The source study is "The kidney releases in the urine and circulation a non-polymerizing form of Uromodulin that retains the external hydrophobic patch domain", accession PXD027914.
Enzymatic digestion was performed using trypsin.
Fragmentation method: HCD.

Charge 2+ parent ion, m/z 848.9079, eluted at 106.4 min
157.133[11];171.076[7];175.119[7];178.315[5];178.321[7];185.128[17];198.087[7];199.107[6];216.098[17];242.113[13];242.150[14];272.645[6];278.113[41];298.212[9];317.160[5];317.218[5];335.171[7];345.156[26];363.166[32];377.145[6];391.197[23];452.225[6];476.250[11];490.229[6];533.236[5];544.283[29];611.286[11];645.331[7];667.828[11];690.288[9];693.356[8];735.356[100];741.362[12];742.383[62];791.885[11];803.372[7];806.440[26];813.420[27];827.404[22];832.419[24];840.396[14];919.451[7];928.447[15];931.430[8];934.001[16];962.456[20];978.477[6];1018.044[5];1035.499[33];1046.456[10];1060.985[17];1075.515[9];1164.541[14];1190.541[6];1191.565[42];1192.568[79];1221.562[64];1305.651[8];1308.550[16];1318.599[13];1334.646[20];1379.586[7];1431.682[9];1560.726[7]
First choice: (carb)-ATFLGEGKDPWGGYR - 75%; else anything else - 25%
Observed mass: 1695.801 Da
Peaks accounted for:
175.119 → y1 +R
452.225 → y4 +GGY
735.356 → y6 +PW
978.477 → y8 +KD
1035.499 → y9 +G
1164.541 → y10 +E
1221.562 → y11 +G
611.286 → y11^2+
1334.646 → y12 +L
667.828 → y12^2+
741.362 → y13^2+ +F
791.885 → y14^2+ +T
216.098 → b2 +(carb)-AT
363.166 → b3 +F
476.250 → b4 +L
962.456 → b9
198.087 → b2-H2O
345.156 → b3-H2O
335.171 → a3
840.396 → p-NH3^2+
278.113 → int GGY